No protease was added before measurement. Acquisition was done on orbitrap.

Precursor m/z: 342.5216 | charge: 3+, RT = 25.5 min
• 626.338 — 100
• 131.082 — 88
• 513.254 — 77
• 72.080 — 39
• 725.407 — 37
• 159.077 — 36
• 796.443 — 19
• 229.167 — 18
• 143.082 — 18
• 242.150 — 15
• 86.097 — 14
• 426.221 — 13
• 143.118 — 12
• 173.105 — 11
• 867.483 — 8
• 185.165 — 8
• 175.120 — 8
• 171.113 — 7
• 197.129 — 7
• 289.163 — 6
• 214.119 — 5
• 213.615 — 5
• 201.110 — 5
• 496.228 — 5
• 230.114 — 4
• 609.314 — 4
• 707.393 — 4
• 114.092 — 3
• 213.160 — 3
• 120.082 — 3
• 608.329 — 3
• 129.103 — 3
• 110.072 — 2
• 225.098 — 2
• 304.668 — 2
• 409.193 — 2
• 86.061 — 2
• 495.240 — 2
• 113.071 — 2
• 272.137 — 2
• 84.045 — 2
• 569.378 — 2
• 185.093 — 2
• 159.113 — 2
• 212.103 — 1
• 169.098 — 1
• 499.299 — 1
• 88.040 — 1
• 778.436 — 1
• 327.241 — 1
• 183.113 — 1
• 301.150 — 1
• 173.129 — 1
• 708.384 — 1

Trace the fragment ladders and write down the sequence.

The precursor, m/z 342.5216 with charge state 3+, has neutral mass 1024.543 Da.

From a start of water plus a proton (19.018), the y ions read from the C-terminal end:
y1 175.120: +156.102 = R
y2 289.163: +114.043 = N
y3 426.221: +137.058 = H
y4 513.254: +87.033 = S
y5 626.338: +113.084 = L/I
y6 725.407: +99.069 = V
y7 796.443: +71.036 = A
y8 867.483: +71.040 = A
Intact peptide (MH+) less the final y ion: 158.07 = a gap that could be A + S, or G + T

b series from the N-terminal end, starting value H+ (1.007):
b2 159.077: +158.070 = a gap that could be A + S, or G + T
b3 230.114: +71.037 = A
b4 301.150: +71.036 = A

Partial sequence: <gap 158.070>AAVLSHNR. Read L as L or I.

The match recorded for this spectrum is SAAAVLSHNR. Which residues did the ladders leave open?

SA accounts for the 158.070 gap (calc. 158.069).
The whole peptide comes to 1024.541 Da, against 1024.543 measured.

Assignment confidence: 0.99
Annotation:
y(1) +R: 175.120
y(2) +N: 289.163
y(3) +H: 426.221
y(3)++: 213.615
y(4) +S: 513.254
y(5) +L: 626.338
y(6) +V: 725.407
y(7) +A: 796.443
y(8) +A: 867.483
b(2) +SA: 159.077
b(3) +A: 230.114
b(4) +A: 301.150
y(2)-NH3: 272.137
y(3)-NH3: 409.193
y(4)-H2O: 495.240
y(4)-NH3: 496.228
y(5)-H2O: 608.329
y(5)-NH3: 609.314
y(5)-H2O++: 304.668
y(6)-H2O: 707.393
y(6)-NH3: 708.384
y(7)-H2O: 778.436
b(3)-H2O: 212.103
a(2): 131.082
int. AA: 143.082
int. AV-CO: 143.118
int. AV: 171.113
int. VL-CO: 185.165
int. VL: 213.160
int. AAA: 214.119
int. SH: 225.098
int. AAV: 242.150
imm. V: 72.080
imm. L/I: 86.097
imm. H: 110.072